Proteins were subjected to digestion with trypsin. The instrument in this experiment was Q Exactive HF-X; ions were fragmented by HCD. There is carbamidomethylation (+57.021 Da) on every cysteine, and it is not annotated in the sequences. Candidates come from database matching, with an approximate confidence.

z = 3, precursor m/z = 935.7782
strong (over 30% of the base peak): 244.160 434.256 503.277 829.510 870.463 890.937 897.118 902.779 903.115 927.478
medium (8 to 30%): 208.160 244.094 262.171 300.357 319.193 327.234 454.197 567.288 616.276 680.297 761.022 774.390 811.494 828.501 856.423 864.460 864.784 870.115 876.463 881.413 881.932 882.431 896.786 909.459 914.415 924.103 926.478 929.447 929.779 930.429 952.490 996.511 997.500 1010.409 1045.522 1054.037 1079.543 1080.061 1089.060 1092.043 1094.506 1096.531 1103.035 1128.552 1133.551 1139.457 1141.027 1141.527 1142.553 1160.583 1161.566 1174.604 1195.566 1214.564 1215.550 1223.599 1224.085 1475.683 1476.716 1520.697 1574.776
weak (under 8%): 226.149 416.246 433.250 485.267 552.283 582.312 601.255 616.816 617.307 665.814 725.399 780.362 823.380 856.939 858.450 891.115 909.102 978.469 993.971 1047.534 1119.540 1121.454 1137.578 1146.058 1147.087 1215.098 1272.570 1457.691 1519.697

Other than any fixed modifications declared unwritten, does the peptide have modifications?
Yes. To report: a SILAC label on K2, phosphorylation on S18, a SILAC label on K21, phosphorylation on S22 and a SILAC label on K26.

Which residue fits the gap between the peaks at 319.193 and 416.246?
They sit 97.053 apart, and that matches proline (P) (residue mass 97.053).

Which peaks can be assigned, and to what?
parent-H3PO4+++: 903.115
y(4): 434.256
b(2)-H2O: 244.160
y(8): 927.478
b(18)-H3PO4++: 890.937
y(8)-H3PO4: 829.510
y(5)-H3PO4: 503.277
parent-H2O+++: 929.779
y(20)-H3PO4++: 1045.522
y(2): 208.160
y(24)-H3PO4++: 1223.599
y(8)-H2O: 909.459
y(20)++: 1094.506
y(10)++: 616.276
y(9)-H3PO4: 996.511
internal GEG: 244.094
b(16): 1574.776
b(3): 319.193
b(12): 1160.583
b(17)++: 856.423
internal PPK(+4): 327.234
b(21)++: 1103.035
b(12)-H2O: 1142.553
y(14)-H3PO4++: 774.390
y(10)-H3PO4++: 567.288
b(2): 262.171
b(21)-H3PO4++: 1054.037
y(22)++: 1195.566
y(10)-H3PO4: 1133.551
y(18)-H3PO4++: 952.490
internal PK(+4)S(ph)PEG: 680.297
b(4): 416.246
y(24)++: 1272.570
b(15)-H2O: 1457.691
y(14)++: 823.380
y(11)-H3PO4++: 616.816
y(11)++: 665.814
y(5): 601.255

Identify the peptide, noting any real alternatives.
EK(+4)GPTTGEGALDLSDVHS(ph)PPK(+4)S(ph)PEGK(+4) (0.99)

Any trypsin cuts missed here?
Missed cleavages: none.

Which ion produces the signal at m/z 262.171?
m/z 262.171 is identified as b(2), representing the first 2 residues (EK), charge 1+.

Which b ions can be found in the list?
b2, b3, b4, b12, b16, b17 and b21.